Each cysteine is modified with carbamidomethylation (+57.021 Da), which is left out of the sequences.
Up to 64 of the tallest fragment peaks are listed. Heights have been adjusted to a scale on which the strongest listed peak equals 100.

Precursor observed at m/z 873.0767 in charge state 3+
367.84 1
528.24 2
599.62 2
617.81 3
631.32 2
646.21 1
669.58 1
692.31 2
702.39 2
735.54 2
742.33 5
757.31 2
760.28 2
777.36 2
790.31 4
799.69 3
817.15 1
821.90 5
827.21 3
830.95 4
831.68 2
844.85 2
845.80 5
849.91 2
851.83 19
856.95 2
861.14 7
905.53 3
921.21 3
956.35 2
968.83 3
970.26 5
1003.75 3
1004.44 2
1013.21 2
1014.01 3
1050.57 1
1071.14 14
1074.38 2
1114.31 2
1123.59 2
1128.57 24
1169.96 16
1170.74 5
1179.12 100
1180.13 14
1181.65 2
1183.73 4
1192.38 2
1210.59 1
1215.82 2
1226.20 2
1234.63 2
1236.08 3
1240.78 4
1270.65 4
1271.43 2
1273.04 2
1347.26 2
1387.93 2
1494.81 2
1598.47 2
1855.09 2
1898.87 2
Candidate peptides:
1. M(ox)ITDDSEIVTIIFGEDSDEKESK (0.99)
Mods: oxidation on M1
Monoisotopic mass: 2616.2000 Da
Matched intensity: 53%
Cleavages seen: 10 of 22
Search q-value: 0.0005
Protein match: DhaL domain-containing protein (C8U37_12628, A0A2T5IAE7)
Position in protein: 502-524
Organism: Trichococcus patagoniensis
Precursor neutral mass: 2616.208 Da
Residues the ladder does not order: M1-I2, T10-I11, F13-K23
Assignments:
y21^2 1179.12
y20^2 1128.57
y21-H2O^2 1169.96
y19^2 1071.14
y17^2 970.26
y11 1270.65
b8 921.21
y14^2 799.69
y16^2 905.53
b11^2 617.81
y18^2 1013.21

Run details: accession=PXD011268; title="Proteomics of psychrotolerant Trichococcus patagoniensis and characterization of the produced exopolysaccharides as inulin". Biological source: Trichococcus patagoniensis. Experimental condition: strain: DSM 18806T; material: cells; treatment: growth at 30 °C; extract: French press lysate, in-gel tryptic digest; fraction: gel slice a. Digestion enzyme: trypsin. MS2 spectra: CID, acquired on LTQ Orbitrap. Fragments were measured at unit resolution, so match them within 0.5 m/z.